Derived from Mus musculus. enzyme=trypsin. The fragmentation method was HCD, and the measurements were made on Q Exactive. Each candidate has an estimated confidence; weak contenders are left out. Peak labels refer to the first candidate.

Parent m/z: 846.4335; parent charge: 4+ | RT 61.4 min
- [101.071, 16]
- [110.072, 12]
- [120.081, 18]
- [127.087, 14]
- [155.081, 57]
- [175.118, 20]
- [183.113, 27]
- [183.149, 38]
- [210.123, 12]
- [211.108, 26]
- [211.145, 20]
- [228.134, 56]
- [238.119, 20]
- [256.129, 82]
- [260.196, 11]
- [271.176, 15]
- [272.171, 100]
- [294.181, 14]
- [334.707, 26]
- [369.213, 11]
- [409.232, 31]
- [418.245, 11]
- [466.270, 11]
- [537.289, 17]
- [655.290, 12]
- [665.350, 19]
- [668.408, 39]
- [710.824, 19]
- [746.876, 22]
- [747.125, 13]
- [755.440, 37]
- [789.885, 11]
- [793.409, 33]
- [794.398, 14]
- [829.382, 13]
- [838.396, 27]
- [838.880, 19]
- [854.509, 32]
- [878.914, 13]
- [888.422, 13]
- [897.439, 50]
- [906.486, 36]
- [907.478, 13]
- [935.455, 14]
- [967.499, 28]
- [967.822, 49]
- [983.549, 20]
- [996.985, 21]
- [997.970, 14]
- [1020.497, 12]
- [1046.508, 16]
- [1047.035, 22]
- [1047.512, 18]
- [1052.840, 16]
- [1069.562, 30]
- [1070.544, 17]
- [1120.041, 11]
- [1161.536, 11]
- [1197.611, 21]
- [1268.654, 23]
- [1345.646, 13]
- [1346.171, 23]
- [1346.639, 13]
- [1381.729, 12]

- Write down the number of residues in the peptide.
  31 residues.

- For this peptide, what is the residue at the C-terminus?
  R, that is, arginine.

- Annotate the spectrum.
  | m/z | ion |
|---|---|
| 175.118 | y1 |
| 272.171 | y2 |
| 409.232 | y3 |
| 537.289 | y4 |
| 665.350 | y5 |
| 793.409 | y6 |
| 906.486 | y7 |
| 1069.562 | y8 |
| 1197.611 | y9 |
| 1268.654 | y10 |
| 1381.729 | y11 |
| 1161.536 | y20++ |
| 1345.646 | y24++ |
| 897.439 | y24+++ |
| 967.499 | y26+++ |
| 228.134 | b2 |
| 794.398 | b16++ |
| 210.123 | b2-H2O |
| 211.108 | b2-NH3 |
| 878.914 | b18-NH3++ |
| 238.119 | internal-PGT-H2O |
| 256.129 | internal-PGT |
| 369.213 | internal-GTPL |
| 101.071 | Imm-Q |
| 110.072 | Imm-H |

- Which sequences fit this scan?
  LNPGTPLPSALHAC(cam)ASGEEVLAQYLQQQHPR
Confidence in the match: good
Also possible: nothing close